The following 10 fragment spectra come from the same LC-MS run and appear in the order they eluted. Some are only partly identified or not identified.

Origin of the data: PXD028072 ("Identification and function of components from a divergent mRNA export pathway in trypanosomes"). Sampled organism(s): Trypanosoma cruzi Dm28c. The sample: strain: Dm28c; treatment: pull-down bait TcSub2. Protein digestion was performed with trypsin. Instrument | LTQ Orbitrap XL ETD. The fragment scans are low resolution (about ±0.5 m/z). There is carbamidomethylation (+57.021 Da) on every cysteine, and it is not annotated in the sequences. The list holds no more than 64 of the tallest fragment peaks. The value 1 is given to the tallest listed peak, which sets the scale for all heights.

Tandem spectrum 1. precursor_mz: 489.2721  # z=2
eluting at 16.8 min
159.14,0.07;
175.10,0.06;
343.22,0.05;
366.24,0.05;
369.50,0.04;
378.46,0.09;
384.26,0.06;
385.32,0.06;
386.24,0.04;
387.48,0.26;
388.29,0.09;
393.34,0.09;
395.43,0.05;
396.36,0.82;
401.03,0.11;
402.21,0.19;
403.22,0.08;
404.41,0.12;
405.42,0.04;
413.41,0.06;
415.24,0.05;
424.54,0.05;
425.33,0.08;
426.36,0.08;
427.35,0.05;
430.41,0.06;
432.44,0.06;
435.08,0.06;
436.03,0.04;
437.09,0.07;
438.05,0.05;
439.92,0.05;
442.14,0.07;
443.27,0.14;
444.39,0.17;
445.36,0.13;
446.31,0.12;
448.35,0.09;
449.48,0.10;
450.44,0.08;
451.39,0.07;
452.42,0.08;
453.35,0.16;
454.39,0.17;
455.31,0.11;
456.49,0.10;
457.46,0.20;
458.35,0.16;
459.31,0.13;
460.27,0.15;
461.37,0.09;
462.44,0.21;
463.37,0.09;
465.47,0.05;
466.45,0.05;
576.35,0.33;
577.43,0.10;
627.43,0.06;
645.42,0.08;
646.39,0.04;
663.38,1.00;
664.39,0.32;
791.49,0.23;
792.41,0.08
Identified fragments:
175.10: y1 +R
576.35: y5
663.38: y6 +S
791.49: y7 +K
396.36: y7^2+
402.21: b4
384.26: b4-18
159.14: a2
577.43: y5 13C
664.39: y6 13C
792.41: y7 13C
What it could be:
1. SVKSTATQR 95%
Intensity explained: 40%
Backbone bonds with an ion: 4 of 8
Measured neutral mass: 976.530 Da

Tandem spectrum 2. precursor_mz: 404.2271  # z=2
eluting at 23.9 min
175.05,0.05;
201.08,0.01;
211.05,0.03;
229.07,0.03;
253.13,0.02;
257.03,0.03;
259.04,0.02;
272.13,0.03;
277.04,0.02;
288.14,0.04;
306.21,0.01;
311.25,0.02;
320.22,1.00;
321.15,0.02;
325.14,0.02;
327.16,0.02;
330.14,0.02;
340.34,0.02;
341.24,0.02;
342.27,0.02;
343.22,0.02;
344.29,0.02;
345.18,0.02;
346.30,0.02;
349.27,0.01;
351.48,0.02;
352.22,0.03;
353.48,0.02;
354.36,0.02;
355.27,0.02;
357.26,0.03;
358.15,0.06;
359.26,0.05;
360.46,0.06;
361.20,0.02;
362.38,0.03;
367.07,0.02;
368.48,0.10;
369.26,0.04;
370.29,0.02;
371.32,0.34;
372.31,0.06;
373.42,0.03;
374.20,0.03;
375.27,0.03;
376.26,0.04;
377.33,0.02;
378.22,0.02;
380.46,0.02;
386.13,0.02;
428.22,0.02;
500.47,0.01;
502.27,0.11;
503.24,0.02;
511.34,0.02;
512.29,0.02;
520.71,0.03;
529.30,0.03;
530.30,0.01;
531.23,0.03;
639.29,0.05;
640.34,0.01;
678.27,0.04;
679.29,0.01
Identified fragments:
175.05: y1 +R
502.27: y4 +DVL
639.29: y5 +H
320.22: y5^2+
368.48: y6^2+ +P
503.24: y4 13C
640.34: y5 13C
What it could be:
1. APHDVLR 80%
Measured neutral mass: 806.440 Da

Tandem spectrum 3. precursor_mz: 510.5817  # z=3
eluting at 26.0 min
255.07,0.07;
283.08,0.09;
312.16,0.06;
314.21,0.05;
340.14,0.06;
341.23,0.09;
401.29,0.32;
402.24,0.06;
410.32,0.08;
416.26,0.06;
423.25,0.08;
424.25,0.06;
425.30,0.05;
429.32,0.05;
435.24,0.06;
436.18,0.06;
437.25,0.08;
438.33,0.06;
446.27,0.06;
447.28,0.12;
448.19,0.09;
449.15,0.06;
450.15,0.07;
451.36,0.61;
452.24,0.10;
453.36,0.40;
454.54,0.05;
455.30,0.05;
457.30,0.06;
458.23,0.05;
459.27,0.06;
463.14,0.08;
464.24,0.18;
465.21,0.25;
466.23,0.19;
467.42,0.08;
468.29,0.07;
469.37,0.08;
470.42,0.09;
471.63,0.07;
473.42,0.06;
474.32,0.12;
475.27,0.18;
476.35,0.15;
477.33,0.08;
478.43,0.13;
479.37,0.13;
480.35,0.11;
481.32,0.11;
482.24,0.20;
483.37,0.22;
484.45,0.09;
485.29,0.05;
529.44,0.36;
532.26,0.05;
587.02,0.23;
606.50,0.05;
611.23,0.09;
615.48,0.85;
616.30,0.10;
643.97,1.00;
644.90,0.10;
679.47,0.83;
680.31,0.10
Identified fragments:
416.26: y3 +IKR
451.36: y8^2+
529.44: y10^2+ +GV
587.02: y11^2+ +D
615.48: y12^2+ +G
643.97: y13^2+ +G
679.47: y14^2+ +A
453.36: y14^3+
283.08: b4-18
340.14: b5-18
What it could be:
1. GDAGGDGVGAENNIKR 90%
Intensity explained: 46%
Backbone bonds with an ion: 7 of 15
Protein: Protein kinase (TCDM_05476, V5BIQ0)
Measured neutral mass: 1528.723 Da

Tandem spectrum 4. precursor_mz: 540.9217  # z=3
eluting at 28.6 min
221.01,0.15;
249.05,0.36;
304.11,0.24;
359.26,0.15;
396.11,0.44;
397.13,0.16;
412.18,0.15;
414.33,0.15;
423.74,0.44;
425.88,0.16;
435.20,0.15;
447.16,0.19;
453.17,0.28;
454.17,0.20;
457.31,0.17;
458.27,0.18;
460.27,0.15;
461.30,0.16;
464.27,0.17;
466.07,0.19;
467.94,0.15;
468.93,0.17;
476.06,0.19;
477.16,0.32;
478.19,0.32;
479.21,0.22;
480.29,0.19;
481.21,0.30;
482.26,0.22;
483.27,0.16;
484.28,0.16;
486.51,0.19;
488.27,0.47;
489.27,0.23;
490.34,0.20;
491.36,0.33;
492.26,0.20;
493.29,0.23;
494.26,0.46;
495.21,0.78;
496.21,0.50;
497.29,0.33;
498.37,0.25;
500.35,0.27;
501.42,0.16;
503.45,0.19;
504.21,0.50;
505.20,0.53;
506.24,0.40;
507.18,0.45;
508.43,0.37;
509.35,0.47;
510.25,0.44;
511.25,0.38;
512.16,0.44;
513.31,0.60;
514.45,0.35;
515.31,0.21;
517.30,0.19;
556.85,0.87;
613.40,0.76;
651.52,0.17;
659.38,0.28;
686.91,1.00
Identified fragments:
304.11: y2 +ER
423.74: y6^2+
488.27: y7^2+ +E
556.85: y8^2+ +H
613.40: y9^2+ +L
686.91: y10^2+ +F
504.21: y11^3+ +H
249.05: b2 +[Gln->pyro-Glu]-QH
396.11: b3 +F
509.35: b4 +L
659.38: b10^2+
221.01: a2
397.13: b3 13C
What it could be:
1. [Gln->pyro-Glu]-QHFLHEERQEER 90%
Intensity explained: 31%
Backbone bonds with an ion: 7 of 11
Protein: Uncharacterized protein (TCDM_09798, V5BDQ3)
Measured neutral mass: 1619.743 Da

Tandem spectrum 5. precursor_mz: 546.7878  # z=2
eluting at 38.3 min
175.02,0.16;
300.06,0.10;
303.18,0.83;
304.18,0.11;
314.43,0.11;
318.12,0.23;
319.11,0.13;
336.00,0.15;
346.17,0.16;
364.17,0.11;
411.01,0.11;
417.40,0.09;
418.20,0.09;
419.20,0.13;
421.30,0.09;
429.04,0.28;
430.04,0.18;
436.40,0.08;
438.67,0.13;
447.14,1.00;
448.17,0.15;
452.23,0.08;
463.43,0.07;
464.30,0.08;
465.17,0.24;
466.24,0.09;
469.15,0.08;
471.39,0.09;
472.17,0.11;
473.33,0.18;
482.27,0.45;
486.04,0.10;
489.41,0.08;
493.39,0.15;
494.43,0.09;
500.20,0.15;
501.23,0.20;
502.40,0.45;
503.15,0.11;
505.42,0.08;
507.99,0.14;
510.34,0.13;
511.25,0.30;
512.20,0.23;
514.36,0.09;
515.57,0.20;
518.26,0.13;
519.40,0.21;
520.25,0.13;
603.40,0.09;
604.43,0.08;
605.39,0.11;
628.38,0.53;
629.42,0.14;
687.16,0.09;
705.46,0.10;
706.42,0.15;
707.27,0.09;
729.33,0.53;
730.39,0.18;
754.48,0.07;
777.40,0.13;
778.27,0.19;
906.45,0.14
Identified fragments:
175.02: y1 +R
303.18: y2 +K
628.38: y5 +VPE
729.33: y6 +T
482.27: y8^2+ +SF
364.17: b3 +[Acetyl]-SSF
465.17: b4 +T
346.17: b3-18
447.14: b4-18
448.17: b4-18 13C
466.24: b4 13C
629.42: y5 13C
730.39: y6 13C
What it could be:
1. [Acetyl]-SSFTVPEKR 90%
Intensity explained: 40%
Backbone bonds with an ion: 5 of 8
Protein: 14-3-3 protein (TCDM_00612, V5C116)
Measured neutral mass: 1091.561 Da

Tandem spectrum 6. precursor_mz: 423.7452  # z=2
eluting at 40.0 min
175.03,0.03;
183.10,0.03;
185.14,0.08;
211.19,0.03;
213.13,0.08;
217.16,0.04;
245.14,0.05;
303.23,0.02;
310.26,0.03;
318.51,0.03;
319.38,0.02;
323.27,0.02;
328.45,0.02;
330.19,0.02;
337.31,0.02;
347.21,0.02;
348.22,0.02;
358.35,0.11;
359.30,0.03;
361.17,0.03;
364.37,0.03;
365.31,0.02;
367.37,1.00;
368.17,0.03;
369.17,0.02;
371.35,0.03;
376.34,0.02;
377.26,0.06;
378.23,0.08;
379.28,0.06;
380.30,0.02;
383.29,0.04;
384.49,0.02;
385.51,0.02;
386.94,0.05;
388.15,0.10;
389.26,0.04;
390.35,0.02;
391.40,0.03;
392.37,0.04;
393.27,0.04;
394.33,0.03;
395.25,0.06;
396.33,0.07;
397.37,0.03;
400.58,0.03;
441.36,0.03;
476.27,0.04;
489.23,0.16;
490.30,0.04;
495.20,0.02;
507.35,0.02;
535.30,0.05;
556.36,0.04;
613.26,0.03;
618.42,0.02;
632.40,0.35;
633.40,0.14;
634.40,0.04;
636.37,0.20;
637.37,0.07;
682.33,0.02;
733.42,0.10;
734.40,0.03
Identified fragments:
175.03: y1 +R
303.23: y2 +Q
489.23: y4 +SV
636.37: y5 +F
733.42: y6 +P
367.37: y6^2+
211.19: b2 +IP
358.35: b3 +F
183.10: a2
330.19: a3
359.30: b3 13C
490.30: y4 13C
637.37: y5 13C
734.40: y6 13C
What it could be:
1. IPFSVQR 25%
Measured neutral mass: 845.476 Da

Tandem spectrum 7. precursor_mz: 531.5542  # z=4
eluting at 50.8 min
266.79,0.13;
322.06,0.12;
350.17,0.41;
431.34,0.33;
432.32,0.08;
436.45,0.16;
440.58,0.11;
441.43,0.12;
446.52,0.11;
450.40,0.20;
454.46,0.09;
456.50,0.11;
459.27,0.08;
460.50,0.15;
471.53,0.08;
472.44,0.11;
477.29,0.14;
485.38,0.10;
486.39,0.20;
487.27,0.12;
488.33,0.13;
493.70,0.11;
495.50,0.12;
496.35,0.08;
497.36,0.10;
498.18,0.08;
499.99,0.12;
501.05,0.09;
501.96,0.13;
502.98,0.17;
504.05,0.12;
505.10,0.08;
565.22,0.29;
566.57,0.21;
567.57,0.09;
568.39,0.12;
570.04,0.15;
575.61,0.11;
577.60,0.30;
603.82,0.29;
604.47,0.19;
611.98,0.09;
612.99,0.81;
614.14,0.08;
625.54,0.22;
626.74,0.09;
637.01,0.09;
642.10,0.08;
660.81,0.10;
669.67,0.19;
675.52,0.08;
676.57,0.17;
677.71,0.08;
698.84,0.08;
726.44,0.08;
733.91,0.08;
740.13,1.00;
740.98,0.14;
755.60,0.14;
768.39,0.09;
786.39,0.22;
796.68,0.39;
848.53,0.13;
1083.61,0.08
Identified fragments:
431.34: y4
577.60: y11^2+
612.99: y12^2+ +A
669.67: y13^2+ +I
642.10: y18^3+
786.39: b7
1083.61: b10 +IAL
740.13: b14^2+
796.68: b15^2+ +I
733.91: y14-18^2+
768.39: b7-18
432.32: y4 13C
What it could be:
1. AEHTVTFIALKPGLITGQAR 95%
Intensity explained: 35%
Backbone bonds with an ion: 8 of 19
Protein: Multifunctional fusion protein (TCDM_06752, V5BG46)
Measured neutral mass: 2122.188 Da

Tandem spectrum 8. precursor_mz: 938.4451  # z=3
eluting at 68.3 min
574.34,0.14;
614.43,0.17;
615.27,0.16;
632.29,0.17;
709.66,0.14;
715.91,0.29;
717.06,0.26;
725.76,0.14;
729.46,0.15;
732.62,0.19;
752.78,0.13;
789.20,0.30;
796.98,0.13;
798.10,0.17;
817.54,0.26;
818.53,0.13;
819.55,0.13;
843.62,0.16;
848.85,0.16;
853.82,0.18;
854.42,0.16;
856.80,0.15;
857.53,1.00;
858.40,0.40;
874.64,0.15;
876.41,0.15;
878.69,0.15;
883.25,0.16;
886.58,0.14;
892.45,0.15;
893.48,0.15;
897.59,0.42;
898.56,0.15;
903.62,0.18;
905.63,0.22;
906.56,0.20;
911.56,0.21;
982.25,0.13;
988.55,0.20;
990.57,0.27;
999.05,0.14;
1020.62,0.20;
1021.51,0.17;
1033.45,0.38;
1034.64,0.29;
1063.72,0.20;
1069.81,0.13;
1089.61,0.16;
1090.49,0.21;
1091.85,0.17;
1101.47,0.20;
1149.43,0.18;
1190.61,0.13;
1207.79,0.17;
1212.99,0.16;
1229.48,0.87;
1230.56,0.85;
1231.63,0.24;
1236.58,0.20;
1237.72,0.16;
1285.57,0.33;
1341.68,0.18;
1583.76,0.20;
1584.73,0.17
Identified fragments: nothing assigned
What it could be: not identified
Measured neutral mass: 2812.313 Da

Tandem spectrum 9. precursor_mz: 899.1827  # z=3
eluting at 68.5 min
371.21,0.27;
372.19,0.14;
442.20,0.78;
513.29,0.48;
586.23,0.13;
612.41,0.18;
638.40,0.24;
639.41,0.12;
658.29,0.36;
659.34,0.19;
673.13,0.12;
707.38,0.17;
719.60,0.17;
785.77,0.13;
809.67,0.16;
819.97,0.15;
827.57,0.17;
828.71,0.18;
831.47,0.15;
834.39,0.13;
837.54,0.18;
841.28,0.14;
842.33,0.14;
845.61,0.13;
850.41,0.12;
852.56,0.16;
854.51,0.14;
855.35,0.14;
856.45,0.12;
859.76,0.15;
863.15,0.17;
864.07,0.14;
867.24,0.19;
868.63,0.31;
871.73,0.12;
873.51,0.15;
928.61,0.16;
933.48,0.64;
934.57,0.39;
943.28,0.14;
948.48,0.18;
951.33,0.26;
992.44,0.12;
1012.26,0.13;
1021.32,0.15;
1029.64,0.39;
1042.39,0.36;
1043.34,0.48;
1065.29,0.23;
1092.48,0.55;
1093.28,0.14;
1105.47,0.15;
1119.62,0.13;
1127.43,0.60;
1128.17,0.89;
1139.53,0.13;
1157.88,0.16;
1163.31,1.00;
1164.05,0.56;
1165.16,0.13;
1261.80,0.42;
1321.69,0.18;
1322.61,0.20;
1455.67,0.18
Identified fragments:
371.21: y3 +PVR
442.20: y4 +A
513.29: y5 +A
612.41: y6 +V
1029.64: y21^2+
1065.29: y22^2+ +A
638.40: b7
933.48: b10 +PVV
1042.39: b22^2+
1092.48: b23^2+ +V
1127.43: b24^2+ +A
1163.31: b25^2+ +A
707.38: a8
639.41: b7 13C
934.57: b10 13C
What it could be:
1. ILPGSVAPVVPCGAPVIGLTNAVAAPVR 90%
Intensity explained: 40%
Backbone bonds with an ion: 7 of 27
Protein: Uncharacterized protein (TCDM_10089, V5B3U5)
Measured neutral mass: 2694.526 Da

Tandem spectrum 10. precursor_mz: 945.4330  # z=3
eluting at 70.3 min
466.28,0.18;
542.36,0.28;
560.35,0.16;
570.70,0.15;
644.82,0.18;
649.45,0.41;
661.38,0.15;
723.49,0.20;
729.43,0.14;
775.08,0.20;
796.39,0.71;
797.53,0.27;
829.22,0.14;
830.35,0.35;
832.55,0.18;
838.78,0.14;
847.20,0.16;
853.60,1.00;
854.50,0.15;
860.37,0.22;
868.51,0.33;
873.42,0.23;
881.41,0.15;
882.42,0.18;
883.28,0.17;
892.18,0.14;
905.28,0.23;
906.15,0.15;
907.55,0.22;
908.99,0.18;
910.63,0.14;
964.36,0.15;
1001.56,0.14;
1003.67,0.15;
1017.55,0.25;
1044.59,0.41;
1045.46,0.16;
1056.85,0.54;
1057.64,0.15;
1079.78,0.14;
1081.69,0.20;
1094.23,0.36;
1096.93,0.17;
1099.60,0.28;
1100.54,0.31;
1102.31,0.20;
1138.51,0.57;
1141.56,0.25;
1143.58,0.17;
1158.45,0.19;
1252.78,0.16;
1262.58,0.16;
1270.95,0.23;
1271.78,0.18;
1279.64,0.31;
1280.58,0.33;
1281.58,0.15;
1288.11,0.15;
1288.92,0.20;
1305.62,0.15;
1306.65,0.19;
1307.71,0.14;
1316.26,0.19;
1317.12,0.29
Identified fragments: nothing assigned
What it could be: unknown
Measured neutral mass: 2833.277 Da